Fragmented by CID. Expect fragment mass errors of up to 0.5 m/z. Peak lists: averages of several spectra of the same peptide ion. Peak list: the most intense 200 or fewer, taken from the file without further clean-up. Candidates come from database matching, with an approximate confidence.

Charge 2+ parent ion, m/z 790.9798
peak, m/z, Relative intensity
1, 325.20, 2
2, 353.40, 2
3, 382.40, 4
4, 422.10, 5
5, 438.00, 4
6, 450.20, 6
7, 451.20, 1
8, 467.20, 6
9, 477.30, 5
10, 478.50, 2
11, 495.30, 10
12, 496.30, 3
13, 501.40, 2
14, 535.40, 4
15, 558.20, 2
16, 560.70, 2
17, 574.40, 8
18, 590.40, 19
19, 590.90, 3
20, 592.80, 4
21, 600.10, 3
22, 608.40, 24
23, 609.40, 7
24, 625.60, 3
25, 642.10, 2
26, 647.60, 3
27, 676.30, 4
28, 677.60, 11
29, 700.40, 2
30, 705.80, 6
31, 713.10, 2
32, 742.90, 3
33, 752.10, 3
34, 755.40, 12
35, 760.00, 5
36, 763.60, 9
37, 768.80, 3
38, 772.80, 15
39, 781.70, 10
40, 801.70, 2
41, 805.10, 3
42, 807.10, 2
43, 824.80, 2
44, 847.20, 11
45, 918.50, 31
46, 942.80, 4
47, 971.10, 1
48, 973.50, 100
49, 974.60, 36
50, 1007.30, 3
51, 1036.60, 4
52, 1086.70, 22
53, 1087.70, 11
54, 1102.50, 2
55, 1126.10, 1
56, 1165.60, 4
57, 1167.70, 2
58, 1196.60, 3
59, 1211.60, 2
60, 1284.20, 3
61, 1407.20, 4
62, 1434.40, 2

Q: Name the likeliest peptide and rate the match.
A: LGGPGLIPLSFIQLR
How sure: confident, 99%

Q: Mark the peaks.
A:
325.20: b(4)+
382.40: b(5)+
467.20: a(6)+
477.30: b(6)-H2O+
495.30: b(6)+
496.30: b(6)+ 13C
590.40: b(7)-H2O+
608.40: b(7)+
609.40: b(7)+ 13C
676.30: y(5)+
677.60: y(12)++
763.60: y(6)+
781.70: precursor-H2O++
973.50: y(8)+
974.60: y(8)+ 13C
1086.70: y(9)+
1087.70: y(9)+ 13C
1165.60: b(12)+

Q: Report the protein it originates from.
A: Protein scd2/ral3 (scd2, P40996), residues 169 to 183.

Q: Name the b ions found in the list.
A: b4, b5, b6, b7 and b12.

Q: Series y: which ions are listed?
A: y5, y6, y8, y9 and y12.

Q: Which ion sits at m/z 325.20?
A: m/z 325.20 represents b(4)+, namely the first 4 residues (LGGP), charge 1+.